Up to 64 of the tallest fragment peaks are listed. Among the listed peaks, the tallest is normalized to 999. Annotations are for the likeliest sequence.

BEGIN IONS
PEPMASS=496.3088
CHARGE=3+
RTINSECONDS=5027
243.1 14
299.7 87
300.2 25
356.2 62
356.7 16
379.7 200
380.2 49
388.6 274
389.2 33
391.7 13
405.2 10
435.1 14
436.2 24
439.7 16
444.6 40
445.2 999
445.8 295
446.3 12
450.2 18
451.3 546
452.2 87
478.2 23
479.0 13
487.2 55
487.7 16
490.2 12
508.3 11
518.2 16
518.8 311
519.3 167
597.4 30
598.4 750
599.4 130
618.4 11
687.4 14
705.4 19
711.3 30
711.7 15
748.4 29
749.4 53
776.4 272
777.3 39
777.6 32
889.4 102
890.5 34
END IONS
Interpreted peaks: b6^2+ (445.2), y2 (598.4), y1 (451.3), b7^2+ (518.8), b5^2+ (388.6), b5 (776.4), b5-H2O^2+ (379.7), y2 isotope (599.4), b6 (889.4), y1 isotope (452.2), y2^2+ (299.7), y3^2+ (356.2), b5 isotope (777.3), b6 isotope (890.5), y3 (711.3), b6-H2O^2+ (436.2)
Best match: (+304.21)-ELASALFK(+304.21)
How sure: confident, 99%
PTMs: a TMTpro tag on the N-terminus and a TMTpro tag on K8; Formula: C57[13C]14H117N11[15N]4O18; Theoretical neutral mass: 1485.9052 Da; Precursor error: -0.4 ppm; Intensity explained: 79%; From protein: N-formylglutamate deformylase (KY5_5940, A0A291QHC8); Position in protein: 110-117; Measured neutral mass: 1485.905 Da; Order taken from the database: E1-A5

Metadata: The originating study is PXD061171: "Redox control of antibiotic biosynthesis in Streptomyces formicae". The sample originates from Streptomyces formicae. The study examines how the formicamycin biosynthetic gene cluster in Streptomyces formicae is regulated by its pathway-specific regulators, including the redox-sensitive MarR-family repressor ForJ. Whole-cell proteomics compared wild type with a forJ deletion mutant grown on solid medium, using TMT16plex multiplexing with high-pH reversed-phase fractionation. Digest: trypsin. Instrument: Orbitrap Eclipse (fragmentation by CID). Expect fragment mass errors of up to 0.5 m/z.